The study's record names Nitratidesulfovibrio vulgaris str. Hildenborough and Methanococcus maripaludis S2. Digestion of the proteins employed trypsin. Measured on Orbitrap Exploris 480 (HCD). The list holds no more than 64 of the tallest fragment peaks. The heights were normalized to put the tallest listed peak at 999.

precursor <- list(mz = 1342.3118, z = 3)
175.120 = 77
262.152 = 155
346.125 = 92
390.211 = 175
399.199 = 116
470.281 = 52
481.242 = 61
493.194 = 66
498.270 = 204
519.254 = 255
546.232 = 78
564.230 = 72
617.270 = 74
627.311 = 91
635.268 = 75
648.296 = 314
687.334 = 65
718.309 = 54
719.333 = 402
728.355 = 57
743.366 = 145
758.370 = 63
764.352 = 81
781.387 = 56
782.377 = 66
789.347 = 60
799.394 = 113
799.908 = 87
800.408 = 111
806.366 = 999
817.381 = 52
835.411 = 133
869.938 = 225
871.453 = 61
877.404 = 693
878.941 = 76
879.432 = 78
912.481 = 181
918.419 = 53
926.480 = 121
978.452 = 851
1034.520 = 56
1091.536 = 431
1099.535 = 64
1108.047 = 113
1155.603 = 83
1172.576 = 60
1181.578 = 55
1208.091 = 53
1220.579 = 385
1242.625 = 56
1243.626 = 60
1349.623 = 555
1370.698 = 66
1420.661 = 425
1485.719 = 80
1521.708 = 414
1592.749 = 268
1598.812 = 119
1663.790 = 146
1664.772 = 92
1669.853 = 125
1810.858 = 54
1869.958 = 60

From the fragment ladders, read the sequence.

Given a precursor m/z of 1342.3118 and a charge of 3+, the neutral mass equals 4023.914 Da.

Series: y; read from: C-terminus; start: water plus a proton (19.018):
y1 175.120: +156.102 = R
y2 262.152: +87.032 = S
y3 390.211: +128.059 = Q
y4 519.254: +129.043 = E
y5 648.296: +129.042 = E
y6 719.333: +71.037 = A
y7 806.366: +87.033 = S
y8 877.404: +71.038 = A
y9 978.452: +101.048 = T
y10 1091.536: +113.084 = L/I
y11 1220.579: +129.043 = E
y12 1349.623: +129.044 = E
y13 1420.661: +71.038 = A
y14 1521.708: +101.047 = T
y15 1592.749: +71.041 = A
y16 1663.790: +71.041 = A
y17 1810.858: +147.068 = F
What is left from the last y ion to MH+: 2214.06 = a gap, left open

Beginning at a proton (1.007), read the b ions from the N-terminus:
b? 399.199: +398.192 = a gap, left open
b? 498.270: +99.071 = V
b? 627.311: +129.041 = E
b? 728.355: +101.044 = T
b? 799.394: +71.039 = A
b? 912.481: +113.087 = L/I
b? 1155.603: +243.122 = a gap consistent with D + K, or R + S
b? 1370.698: +215.095 = a gap consistent with N + T, or Q + S
b? 1485.719: +115.021 = D
b? 1598.812: +113.093 = L/I
b? 1669.853: +71.041 = A
b? 1869.958: +200.105 = a gap consistent with L/I + S, or T + V

b 1869.958 plus y 1810.858 differs from the neutral mass plus two protons by 345.11 = a gap, left open

From these steps alone: [398.192 Da]VETAL[243.122 Da][215.095 Da]DLA[200.105 Da][345.11 Da]FAATAEELTASAEEQSR. Each L may be isoleucine.

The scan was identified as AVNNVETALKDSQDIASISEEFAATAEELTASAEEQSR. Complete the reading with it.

AVNN accounts for the 398.192 gap (calc. 398.191).
KD accounts for the 243.122 gap (calc. 243.122).
SQ accounts for the 215.095 gap (calc. 215.091).
SI accounts for the 200.105 gap (calc. 200.116).
SEE accounts for the 345.11 gap (calc. 345.117).
Calculated mass 4023.903 Da; observed 4023.914 Da.

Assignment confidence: 99%
Identified fragments:
  175.120 y1
  262.152 y2
  346.125 internal-SEE
  390.211 y3
  399.199 b4
  481.242 b5-NH3
  493.194 internal-SEEF
  498.270 b5
  519.254 y4
  627.311 b6
  648.296 y5
  719.333 y6
  728.355 b7
  743.366 b14^2+
  781.387 b8-H2O
  782.377 b8-NH3
  789.347 y7-NH3
  799.394 b8
  799.908 b15^2+
  800.408 b15^2+ 13C
  806.366 y7
  869.938 b17-H2O^2+
  877.404 y8
  878.941 b17^2+
  912.481 b9
  926.480 b18-H2O^2+
  978.452 y9
  1034.520 b20-H2O^2+
  1091.536 y10
  1099.535 b21-NH3^2+
  1108.047 b21^2+
  1155.603 b11
  1172.576 b22-H2O^2+
  1181.578 b22^2+
  1208.091 b23-H2O^2+
  1220.579 y11
  1349.623 y12
  1370.698 b13
  1420.661 y13
  1485.719 b14
  1521.708 y14
  1592.749 y15
  1598.812 b15
  1663.790 y16
  1669.853 b16
  1810.858 y17
  1869.958 b18